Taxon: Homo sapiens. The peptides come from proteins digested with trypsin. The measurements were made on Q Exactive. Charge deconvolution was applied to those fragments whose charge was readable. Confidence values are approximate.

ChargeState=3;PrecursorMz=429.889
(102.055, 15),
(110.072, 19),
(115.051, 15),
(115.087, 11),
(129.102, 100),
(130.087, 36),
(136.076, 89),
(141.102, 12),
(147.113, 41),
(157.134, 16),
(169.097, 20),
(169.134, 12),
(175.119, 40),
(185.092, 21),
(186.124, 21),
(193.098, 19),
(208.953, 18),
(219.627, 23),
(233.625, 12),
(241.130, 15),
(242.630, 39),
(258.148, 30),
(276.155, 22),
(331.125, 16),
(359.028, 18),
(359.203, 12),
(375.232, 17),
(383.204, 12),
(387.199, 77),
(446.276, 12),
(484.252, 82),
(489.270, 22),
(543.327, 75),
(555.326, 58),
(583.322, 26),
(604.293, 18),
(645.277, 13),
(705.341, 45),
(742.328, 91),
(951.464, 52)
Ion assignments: {"y1": 147.113, "y2": 276.155, "y4": 489.270, "y5": 604.293, "y6": 705.341, "b3": 387.199, "b4": 484.252, "b4(2+)": 242.630, "b5": 583.322, "y1-18": 129.102, "y1-17": 130.087, "y2-18": 258.148, "b2-17": 241.130, "b4-18(2+)": 233.625, "a3": 359.203, "a5": 555.326, "int. TDN": 331.125, "int. REP": 383.204, "Imm-E": 102.055}
Shortlist:
1) TREPVTDNVEK, near certain, 99%
Modified residues: none
Chemical formula: C53H90N16O21
Bonds covered: 7 of 10
From protein: ATPase MORC2 (MORC2, Q9Y6X9)
Position in protein: 154-164
Taxon: Homo sapiens
Observed mass: 1286.645 Da